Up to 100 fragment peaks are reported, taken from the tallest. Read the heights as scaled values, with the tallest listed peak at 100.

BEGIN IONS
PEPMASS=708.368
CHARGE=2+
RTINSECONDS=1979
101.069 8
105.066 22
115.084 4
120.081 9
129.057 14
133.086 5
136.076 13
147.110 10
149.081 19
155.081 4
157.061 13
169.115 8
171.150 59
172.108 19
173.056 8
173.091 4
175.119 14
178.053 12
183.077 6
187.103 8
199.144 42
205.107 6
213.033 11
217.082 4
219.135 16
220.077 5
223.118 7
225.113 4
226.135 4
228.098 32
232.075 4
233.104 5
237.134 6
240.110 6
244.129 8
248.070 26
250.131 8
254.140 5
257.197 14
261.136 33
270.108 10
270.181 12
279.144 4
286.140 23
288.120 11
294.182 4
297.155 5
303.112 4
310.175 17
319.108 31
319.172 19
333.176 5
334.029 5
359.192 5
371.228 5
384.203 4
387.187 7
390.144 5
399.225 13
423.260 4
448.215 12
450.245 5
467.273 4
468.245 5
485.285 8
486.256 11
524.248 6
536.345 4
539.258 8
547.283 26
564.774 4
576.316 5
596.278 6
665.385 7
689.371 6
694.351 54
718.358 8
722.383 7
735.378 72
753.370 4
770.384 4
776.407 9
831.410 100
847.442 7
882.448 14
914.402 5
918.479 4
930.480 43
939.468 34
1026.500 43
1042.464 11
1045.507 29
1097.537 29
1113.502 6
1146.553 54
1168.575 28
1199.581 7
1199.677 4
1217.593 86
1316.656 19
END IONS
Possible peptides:
  VVATDVHFVEGSR (confident, 99%)
Modifications: none | Elemental formula: C62H98N18O20 | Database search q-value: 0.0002 | Neutral mass: 1414.721 Da | Order not fixed by the main ion series: G11-S12
Interpreted peaks: 120.081 [F immonium], 155.081 [internal AT-H2O], 171.150 [a2], 173.091 [internal AT], 175.119 [y1], 199.144 [b2], 217.082 [internal TD], 237.134 [internal VH], 270.108 [internal ATD-H2O], 270.181 [b3], 286.140 [internal VEG], 288.120 [internal ATD], 319.172 [y3], 371.228 [b4], 384.203 [internal VHF], 387.187 [internal VATD], 448.215 [y4], 468.245 [b5-H2O], 486.256 [b5], 547.283 [y5], 564.774 [y10-H2O++], 694.351 [y6], 722.383 [b7], 831.410 [y7], 930.480 [y8], 1045.507 [y9], 1146.553 [y10], 1199.581 [y11-H2O], 1217.593 [y11], 1316.656 [y12]

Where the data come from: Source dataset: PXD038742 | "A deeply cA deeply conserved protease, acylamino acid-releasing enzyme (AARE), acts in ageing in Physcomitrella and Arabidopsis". Recorded for this sample: organism: Physcomitrella patens. Proteolytic enzyme: trypsin. Recorded on Q Exactive.